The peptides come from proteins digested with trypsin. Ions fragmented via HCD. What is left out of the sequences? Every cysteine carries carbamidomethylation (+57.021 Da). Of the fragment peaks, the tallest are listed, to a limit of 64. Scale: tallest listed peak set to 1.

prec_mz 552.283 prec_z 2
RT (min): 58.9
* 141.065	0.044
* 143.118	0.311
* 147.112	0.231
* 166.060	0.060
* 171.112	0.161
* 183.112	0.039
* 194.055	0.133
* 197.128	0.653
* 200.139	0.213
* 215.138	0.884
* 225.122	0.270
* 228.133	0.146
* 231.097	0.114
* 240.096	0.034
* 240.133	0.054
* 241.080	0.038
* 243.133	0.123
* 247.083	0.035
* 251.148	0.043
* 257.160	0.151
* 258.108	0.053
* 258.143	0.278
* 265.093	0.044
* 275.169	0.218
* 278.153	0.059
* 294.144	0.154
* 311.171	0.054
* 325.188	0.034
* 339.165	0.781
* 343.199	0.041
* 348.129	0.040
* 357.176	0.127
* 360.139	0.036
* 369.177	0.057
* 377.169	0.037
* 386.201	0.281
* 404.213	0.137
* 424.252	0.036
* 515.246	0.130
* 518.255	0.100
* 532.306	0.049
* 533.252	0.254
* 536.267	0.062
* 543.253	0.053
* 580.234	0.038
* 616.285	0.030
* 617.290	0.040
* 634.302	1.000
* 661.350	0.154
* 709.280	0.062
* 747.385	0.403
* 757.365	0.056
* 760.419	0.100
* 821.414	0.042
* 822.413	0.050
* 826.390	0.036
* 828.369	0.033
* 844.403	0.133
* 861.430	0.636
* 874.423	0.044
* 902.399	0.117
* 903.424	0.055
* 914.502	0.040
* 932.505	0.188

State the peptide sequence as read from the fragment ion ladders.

The precursor ion at m/z 552.283 carries charge 2+, so its neutral mass is 1102.551 Da.

y ladder, read from the C-terminal end, beginning with water plus a proton (19.018):
y1 147.112: +128.094 = K
y2 275.169: +128.057 = Q
y3 404.213: +129.044 = E
y4 533.252: +129.039 = E
y5 634.302: +101.050 = T
y6 747.385: +113.083 = L/I
y7 861.430: +114.045 = N
Gap from the last y ion to MH+: 242.13 = perhaps E + L/I, or K + N (order unknown)

b-ion ladder, read starting at the N-terminus, from a single proton (1.007):
b2 243.133: +242.126 = perhaps E + L/I, or K + N (order unknown)
b3 357.176: +114.043 = N

Sequence with mass gaps: [gap 242.126]NLTEEQK. Any L could be I.

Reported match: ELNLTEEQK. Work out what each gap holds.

The gap of 242.126 is EL, calculated 242.127.
The whole peptide comes to 1102.551 Da, against 1102.551 measured.

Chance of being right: 99%
What each peak is: 147.11 y1, 200.14 LN-CO internal, 215.14 a2, 225.12 b2-H2O, 228.13 LN internal, 231.10 TE internal, 240.10 EQ-H2O internal, 243.13 b2, 257.16 y2-H2O, 258.11 EQ internal, 258.14 y2-NH3, 275.17 y2, 339.17 b3-H2O, 357.18 b3, 360.14 TEE internal, 386.20 y3-H2O, 404.21 y3, 515.25 y4-H2O, 533.25 y4, 634.30 y5, 747.39 y6, 844.40 y7-NH3, 861.43 y7
Probably co-isolated: GIATVETNVAK, 2+, precursor 551.81. Ions: 171.11 b2, 343.20 b4, 532.31 y5, 661.35 y6, 760.42 y7, 932.51 y9